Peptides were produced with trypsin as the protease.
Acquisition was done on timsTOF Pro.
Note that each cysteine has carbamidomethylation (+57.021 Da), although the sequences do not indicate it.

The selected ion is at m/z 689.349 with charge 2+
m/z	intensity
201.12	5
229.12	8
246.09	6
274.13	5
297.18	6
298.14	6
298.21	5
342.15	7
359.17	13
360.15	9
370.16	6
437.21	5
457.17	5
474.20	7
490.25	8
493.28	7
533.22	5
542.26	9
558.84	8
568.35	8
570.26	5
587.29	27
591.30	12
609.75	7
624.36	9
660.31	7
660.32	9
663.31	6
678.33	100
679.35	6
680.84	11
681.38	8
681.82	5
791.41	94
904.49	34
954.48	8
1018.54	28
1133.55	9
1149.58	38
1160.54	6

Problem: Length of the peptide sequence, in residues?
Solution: Number of residues: 12.

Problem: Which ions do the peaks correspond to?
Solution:
- 490.25: y4
- 591.30: y5
- 678.33: y6
- 791.41: y7
- 904.49: y8
- 1018.54: y9
- 1149.58: y10
- 229.12: b2
- 360.15: b3
- 474.20: b4
- 587.29: b5
- 660.32: y6-H2O
- 342.15: b3-H2O
- 457.17: b4-NH3
- 570.26: b5-NH3
- 201.12: a2
- 680.84: precursor-NH3²⁺
- 246.09: internal MN
- 359.17: internal LMN

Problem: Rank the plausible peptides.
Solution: DLMNLISTLDDK
Certainty: 99%